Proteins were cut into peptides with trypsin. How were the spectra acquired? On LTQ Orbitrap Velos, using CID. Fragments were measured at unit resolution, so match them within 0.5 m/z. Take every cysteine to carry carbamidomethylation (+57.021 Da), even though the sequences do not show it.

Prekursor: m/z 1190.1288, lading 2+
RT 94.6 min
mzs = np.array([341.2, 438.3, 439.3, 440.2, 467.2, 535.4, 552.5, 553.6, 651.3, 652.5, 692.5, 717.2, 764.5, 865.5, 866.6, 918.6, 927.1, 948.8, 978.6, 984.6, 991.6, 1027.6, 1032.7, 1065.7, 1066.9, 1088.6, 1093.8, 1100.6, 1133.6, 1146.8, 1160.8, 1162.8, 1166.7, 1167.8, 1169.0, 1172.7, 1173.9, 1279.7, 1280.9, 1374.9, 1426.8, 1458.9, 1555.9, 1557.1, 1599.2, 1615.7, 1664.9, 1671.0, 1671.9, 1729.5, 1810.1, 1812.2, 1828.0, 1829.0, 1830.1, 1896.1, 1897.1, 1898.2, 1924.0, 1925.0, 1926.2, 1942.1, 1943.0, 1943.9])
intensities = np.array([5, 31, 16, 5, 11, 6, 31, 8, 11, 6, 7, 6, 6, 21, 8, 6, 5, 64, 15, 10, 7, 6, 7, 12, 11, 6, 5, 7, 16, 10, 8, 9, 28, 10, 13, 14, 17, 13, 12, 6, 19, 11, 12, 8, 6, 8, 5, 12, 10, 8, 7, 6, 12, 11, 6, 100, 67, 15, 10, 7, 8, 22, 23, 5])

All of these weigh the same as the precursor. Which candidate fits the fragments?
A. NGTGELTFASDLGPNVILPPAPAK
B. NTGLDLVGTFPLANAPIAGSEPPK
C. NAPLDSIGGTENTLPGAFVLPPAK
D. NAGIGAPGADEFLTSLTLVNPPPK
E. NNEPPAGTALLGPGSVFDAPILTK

Answer: D
b and y ions that find a matching peak: 5 for A, 2 for B, 1 for C, 20 for D and 7 for E.

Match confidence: secure, 99%
Annotation: y3 (341.2); y4 (438.3); b6-NH3 (467.2); y5-NH3 (535.4); y5 (552.5); y5 isotope (553.6); y6 (651.3); y6 isotope (652.5); b9-NH3 (692.5); y7 (764.5); y8 (865.5); y8 isotope (866.6); y18++ (948.8); y9 (978.6); y10 (1065.7); y22-H2O++ (1088.6); b12 (1100.6); y11 (1166.7); y11 isotope (1167.8); y12 (1279.7); y13 (1426.8); y14 (1555.9); y14 isotope (1557.1); b17 (1615.7); y15 (1671.0); y15 isotope (1671.9); b19-H2O (1810.1); b19 (1828.0); b19 isotope (1829.0); y18 (1896.1); y18 isotope (1897.1); b20-H2O (1924.0); b20 (1942.1); b20 isotope (1943.0)